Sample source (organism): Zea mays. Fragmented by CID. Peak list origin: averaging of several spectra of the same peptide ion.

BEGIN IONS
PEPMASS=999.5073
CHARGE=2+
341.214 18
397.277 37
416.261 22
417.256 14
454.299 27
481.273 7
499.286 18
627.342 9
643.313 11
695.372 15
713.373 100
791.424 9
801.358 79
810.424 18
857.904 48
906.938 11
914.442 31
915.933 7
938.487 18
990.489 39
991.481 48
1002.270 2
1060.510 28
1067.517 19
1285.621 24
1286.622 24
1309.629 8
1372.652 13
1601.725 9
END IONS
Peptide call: AVLIGN[Deamidated]GSPGAENQC[Carbamidomethyl]LGLAR (confidence 99%)
PTMs: deamidation on N6 and carbamidomethylation on C15
Molecular formula: C83H140N26O29S
Intensity explained: 80%
Bond coverage: 11 of 19
Residues whose order the peaks leave open: A1-V2, N6-G7, G10-A11, N13-Q14, C15-L16, G17-R20
Identified fragments: b(4) (397.277), y(4) (416.261), b(5) (454.299), y(12)^2 (643.313), b(8)-18 (695.372), b(8) (713.373), y(16)^2 (801.358), b(9) (810.424), y(17)^2 (857.904), y(18)^2 (914.442), b(11) (938.487), parent-18^2 (990.489), y(9) (1060.510), b(12) (1067.517), y(12) (1285.621), y(12) M+1 (1286.622), b(14) (1309.629), y(13) (1372.652), y(16) (1601.725)